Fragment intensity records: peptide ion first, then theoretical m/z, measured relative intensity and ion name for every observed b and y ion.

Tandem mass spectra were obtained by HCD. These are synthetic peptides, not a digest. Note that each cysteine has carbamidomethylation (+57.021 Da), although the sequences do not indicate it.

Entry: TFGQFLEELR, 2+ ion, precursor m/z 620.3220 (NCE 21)
175.1190 ... 6 [y1]
249.1234 ... 44 [b2]
288.2030 ... 6 [y2]
306.1448 ... 6 [b3]
417.2456 ... 8 [y3]
434.2034 ... 18 [b4]
467.7533 ... 2 [y7^2]
496.2640 ... 8 [y8^2]
546.2882 ... 20 [y4]
569.7982 ... 11 [y9^2]
581.2719 ... 11 [b5]
659.3723 ... 29 [y5]
694.3559 ... 5 [b6]
806.4407 ... 42 [y6]
823.3985 ... 3 [b7]
934.4993 ... 9 [y7]
952.4411 ... 2 [b8]
991.5208 ... 100 [y8]
1065.5251 ... 2 [b9]

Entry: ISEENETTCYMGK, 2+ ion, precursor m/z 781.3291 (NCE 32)
147.1128 ... 23 [y1]
201.1234 ... 50 [b2]
204.1343 ... 100 [y2]
330.1660 ... 15 [b3]
335.1747 ... 100 [y3]
459.2086 ... 8 [b4]
498.2381 ... 51 [y4]
573.2515 ... 9 [b5]
658.2687 ... 70 [y5]
759.3164 ... 71 [y6]
860.3641 ... 100 [y7]
989.4067 ... 40 [y8]
1103.4496 ... 74 [y9]
1232.4922 ... 52 [y10]
1361.5348 ... 32 [y11]
1448.5668 ... 64 [y12]

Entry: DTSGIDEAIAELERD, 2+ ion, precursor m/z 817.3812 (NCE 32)
217.0819 ... 20 [b2]
290.1459 ... 15 [y2]
304.1139 ... 3 [b3]
361.1354 ... 29 [b4]
419.1885 ... 12 [y3]
474.2195 ... 13 [b5]
532.2725 ... 28 [y4]
589.2464 ... 3 [b6]
661.3151 ... 28 [y5]
718.2890 ... 4 [b7]
732.3522 ... 86 [y6]
789.3261 ... 8 [b8]
845.4363 ... 50 [y7]
902.4102 ... 2 [b9]
916.4734 ... 46 [y8]
1045.5160 ... 33 [y9]
1160.5430 ... 100 [y10]
1273.6271 ... 10 [y11]
1330.6486 ... 16 [y12]
1417.6805 ... 9 [y13]

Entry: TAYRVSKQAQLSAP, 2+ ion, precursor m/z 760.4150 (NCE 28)
116.0706 ... 8 [y1]
173.0921 ... 5 [b2]
187.1077 ... 6 [y2]
274.1397 ... 3 [y3]
387.2238 ... 2 [y4]
492.2565 ... 7 [b4]
503.2774 ... 4 [b9^2]
515.2824 ... 3 [y5]
567.3067 ... 7 [b10^2]
591.3250 ... 12 [b5]
623.8488 ... 23 [b11^2]
667.3647 ... 29 [b12^2]
674.3726 ... 2 [y12^2]
678.3569 ... 17 [b6]
702.8834 ... 100 [b13^2]
806.4519 ... 7 [b7]
934.5105 ... 6 [b8]
1005.5476 ... 8 [b9]
1133.6062 ... 7 [b10]
1246.6902 ... 3 [b11]
1404.7594 ... 2 [b13]

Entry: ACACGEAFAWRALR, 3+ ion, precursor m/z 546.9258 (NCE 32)
175.1190 ... 5 [y1]
232.0750 ... 16 [b2]
303.1122 ... 3 [b3]
460.2667 ... 2 [y7^2]
495.7852 ... 11 [y8^2]
560.3065 ... 3 [y9^2]
588.8173 ... 29 [y10^2]
668.8326 ... 52 [y11^2]
704.3511 ... 100 [y12^2]
784.3665 ... 6 [y13^2]